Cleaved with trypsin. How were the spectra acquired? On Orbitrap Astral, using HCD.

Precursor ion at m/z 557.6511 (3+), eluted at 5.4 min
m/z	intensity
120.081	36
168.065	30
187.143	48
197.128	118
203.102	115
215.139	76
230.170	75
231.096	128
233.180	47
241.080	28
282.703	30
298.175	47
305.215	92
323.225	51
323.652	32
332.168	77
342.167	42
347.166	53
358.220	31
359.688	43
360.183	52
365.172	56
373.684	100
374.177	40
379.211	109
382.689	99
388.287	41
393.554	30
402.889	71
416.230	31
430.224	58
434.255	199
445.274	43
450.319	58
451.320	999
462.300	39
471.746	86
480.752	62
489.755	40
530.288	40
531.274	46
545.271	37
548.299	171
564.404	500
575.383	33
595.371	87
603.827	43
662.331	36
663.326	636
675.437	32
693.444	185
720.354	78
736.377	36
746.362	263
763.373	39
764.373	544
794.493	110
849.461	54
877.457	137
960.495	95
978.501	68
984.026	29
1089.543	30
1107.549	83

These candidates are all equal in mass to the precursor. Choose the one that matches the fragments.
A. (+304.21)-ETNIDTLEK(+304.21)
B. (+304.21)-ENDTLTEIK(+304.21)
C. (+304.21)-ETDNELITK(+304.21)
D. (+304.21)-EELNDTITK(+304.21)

B fits best. Matched b and y ions stand at 6 for A, 12 for B, 3 for C and 2 for D.

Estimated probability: 99%
Fragment ions: 187.143 int. TL-28; 197.128 int. TL-18; 203.102 int. TE-28; 215.139 int. TL; 231.096 int. TE; 282.703 y2^2; 305.215 intact tag; 434.255 b1; 451.320 y1; 530.288 b2-18; 531.274 b2-17; 548.299 b2; 564.404 y2; 663.326 b3; 675.437 y3-18; 693.444 y3; 736.377 a4; 746.362 b4-18; 764.373 b4; 794.493 y4; 849.461 a5; 877.457 b5; 960.495 b6-18; 978.501 b6; 1089.543 b7-18; 1107.549 b7